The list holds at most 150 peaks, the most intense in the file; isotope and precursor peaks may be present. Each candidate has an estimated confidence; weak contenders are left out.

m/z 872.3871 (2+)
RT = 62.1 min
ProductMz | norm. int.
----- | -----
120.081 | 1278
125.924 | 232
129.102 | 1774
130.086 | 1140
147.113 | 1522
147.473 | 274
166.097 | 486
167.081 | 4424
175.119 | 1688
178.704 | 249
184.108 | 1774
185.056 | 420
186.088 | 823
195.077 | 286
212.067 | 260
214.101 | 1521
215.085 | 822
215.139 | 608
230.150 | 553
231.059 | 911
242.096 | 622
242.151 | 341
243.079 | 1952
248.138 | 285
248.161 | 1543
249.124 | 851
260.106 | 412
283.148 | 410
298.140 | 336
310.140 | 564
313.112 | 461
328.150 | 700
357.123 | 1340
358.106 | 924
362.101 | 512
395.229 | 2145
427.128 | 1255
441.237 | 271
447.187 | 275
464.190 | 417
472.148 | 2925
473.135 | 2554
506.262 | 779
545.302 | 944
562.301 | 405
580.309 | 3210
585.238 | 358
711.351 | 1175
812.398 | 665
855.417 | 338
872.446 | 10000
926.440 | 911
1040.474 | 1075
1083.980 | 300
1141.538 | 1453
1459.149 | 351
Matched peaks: 147.113 (y1 +K); 248.161 (y2 +T); 395.229 (y3 +F); 580.309 (y5 +GQ); 711.351 (y6 +M); 812.398 (y7 +T); 926.440 (y8 +N); 1040.474 (y9 +N); 1141.538 (y10 +T); 260.106 (b2 +QM); 129.102 (y1-H2O); 130.086 (y1-NH3); 230.150 (y2-H2O); 506.262 (y4-NH3); 562.301 (y5-H2O); 242.096 (b2-H2O); 243.079 (b2-NH3); 357.123 (b3-H2O); 358.106 (b3-NH3); 472.148 (b4-H2O); 473.135 (b4-NH3); 585.238 (b5-H2O); 186.088 (int GQ); 215.139 (int LT); 231.059 (int DD); 249.124 (int FT); 362.101 (int MDD); 120.081 (imm. F)
Proposed peptides:
- QMDDLTNNTMGQFTK [99%]
Monoisotopic mass: 1742.7604 Da
Matched intensity: 54%
Bonds covered: 10 of 14
From protein: Nucleoid-associated protein BG04_2301 (BG04_2301, A0A0B6AUK5)
Protein positions: 85-99
Organism: Priestia megaterium
Neutral mass: 1742.760 Da

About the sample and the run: Sample species: Priestia megaterium NBRC 15308 = ATCC 14581. Sample conditions: strain: NBRC 15308 (ATCC 14581). Peptides were produced with trypsin as the protease. Instrument: Q Exactive.